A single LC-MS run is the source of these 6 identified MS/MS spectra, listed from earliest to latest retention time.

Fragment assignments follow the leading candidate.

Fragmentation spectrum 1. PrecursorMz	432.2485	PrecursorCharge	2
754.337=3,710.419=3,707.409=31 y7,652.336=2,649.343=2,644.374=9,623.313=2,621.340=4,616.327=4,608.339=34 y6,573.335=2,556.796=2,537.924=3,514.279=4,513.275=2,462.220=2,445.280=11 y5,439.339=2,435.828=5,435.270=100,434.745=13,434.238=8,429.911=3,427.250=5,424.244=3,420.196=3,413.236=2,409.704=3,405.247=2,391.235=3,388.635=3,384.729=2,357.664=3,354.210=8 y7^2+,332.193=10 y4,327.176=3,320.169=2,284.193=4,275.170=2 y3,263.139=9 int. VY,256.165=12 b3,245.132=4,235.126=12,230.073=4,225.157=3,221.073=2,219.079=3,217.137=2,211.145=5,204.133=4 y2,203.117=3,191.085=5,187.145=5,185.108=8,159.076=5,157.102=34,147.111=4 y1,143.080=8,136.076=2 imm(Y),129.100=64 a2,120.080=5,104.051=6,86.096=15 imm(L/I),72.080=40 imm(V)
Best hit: GVVYLGAGK - confident, 99%
Bonds covered: 7 of 8
Taxon: Pseudomonas putida

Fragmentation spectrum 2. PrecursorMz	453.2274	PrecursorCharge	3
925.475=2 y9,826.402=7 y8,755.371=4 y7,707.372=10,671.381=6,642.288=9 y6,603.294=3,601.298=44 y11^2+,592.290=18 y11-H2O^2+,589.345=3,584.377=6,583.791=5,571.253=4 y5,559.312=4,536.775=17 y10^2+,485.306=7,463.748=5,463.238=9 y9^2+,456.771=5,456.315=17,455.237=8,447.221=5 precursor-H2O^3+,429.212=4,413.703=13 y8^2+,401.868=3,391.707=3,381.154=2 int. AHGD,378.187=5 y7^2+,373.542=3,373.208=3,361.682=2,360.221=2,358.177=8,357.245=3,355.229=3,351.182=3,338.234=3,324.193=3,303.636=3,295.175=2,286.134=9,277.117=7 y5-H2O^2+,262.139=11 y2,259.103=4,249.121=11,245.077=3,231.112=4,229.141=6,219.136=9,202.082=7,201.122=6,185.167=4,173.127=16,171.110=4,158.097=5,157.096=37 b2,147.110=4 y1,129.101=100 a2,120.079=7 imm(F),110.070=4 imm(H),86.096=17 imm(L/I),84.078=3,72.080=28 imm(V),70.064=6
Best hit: GVEFVALAHGDDK - confident, 99%
Bonds covered: 9 of 12
Taxon: Pseudomonas putida

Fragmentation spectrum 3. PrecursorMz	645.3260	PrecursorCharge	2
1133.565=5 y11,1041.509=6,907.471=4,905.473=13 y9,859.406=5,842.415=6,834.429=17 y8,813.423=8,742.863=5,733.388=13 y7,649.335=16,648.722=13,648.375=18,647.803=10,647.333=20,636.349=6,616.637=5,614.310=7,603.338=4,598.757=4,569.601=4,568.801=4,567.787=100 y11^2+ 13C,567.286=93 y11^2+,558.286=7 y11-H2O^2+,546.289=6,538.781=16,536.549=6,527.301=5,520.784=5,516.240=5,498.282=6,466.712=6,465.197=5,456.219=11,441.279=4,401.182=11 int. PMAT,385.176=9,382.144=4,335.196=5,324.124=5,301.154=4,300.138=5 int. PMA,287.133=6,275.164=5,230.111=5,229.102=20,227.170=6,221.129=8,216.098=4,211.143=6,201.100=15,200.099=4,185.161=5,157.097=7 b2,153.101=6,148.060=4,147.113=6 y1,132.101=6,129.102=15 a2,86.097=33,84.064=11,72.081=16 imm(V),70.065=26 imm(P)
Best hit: GVPMATPVFDGAK - fairly confident, 90%
Bonds covered: 5 of 12
Taxon: Pseudomonas putida

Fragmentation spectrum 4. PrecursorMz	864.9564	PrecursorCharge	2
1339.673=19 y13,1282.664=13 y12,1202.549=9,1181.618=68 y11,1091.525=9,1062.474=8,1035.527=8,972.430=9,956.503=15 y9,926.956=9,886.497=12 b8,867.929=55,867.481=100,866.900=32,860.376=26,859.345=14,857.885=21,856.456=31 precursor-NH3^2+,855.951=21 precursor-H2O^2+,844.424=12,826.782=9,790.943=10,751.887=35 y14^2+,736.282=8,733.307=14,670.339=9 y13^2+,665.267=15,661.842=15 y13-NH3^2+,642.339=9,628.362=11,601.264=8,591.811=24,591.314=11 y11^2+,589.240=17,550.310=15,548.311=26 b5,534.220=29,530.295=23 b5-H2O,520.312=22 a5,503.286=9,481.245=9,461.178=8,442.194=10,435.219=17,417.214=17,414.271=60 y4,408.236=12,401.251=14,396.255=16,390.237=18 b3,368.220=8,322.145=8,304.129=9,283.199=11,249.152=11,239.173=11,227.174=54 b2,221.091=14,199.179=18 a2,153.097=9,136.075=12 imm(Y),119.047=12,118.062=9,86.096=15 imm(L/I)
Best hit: LLYGTPQIDNAEPGIK - fairly confident, 90%
Bonds covered: 7 of 15
Taxon: Pseudomonas putida

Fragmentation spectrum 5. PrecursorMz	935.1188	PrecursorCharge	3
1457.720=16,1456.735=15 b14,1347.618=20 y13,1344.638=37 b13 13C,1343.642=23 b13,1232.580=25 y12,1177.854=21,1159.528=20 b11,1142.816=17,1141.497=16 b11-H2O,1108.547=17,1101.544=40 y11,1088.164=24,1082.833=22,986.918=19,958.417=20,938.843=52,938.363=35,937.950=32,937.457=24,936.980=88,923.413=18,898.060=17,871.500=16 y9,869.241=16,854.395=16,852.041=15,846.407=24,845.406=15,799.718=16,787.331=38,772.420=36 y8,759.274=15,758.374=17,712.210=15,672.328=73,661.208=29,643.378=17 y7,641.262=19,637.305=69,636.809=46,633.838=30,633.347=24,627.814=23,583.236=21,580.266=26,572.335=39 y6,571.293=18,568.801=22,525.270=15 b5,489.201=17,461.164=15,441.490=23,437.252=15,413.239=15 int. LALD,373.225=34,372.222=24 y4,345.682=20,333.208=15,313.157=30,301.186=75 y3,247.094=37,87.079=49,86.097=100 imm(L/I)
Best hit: LPGQEPSFSDTLALDMDDVEASLAGPK - fairly confident, 90%
Bonds covered: 12 of 26
Taxon: Pseudomonas putida

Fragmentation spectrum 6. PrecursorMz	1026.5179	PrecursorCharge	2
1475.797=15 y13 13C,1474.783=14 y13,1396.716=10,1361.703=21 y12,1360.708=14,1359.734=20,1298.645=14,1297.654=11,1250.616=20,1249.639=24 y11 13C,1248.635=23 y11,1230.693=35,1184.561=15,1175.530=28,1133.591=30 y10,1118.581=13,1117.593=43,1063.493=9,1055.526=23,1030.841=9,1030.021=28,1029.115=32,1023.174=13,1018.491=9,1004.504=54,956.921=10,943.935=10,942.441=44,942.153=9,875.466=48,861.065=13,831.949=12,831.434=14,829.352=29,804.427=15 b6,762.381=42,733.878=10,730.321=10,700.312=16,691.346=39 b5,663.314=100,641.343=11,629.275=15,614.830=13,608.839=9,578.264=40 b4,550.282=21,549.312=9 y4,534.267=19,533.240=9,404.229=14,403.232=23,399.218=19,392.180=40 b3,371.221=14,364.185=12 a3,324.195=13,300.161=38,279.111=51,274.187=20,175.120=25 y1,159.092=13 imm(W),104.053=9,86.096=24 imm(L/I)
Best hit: DYLWIIDPLDGTTNFLR - fairly confident, 90%
Bonds covered: 7 of 16
Taxon: Pseudomonas putida

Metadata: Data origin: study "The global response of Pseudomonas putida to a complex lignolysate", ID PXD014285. Source organism: Pseudomonas putida KT2440. Pseudomonas putida KT2440 was grown on a lignin-derived liquor from sorghum biomass (BCD liquor) and on a model aromatic compound to compare global protein responses. Proteomics of cell pellets was compared across culture conditions and growth times. Cell pellet proteins extracted, quantified by BioRad DC assay, reduced, alkylated, trypsin digested; 20 ug peptides analysed on Agilent 1290 UHPLC coupled to 6550 iFunnel Q-TOF. The sample: strain: KT2440; material: cell pellet; time: 10 hours. Cleaved with trypsin. Instrument used: 6550 iFunnel Q-TOF LC/MS.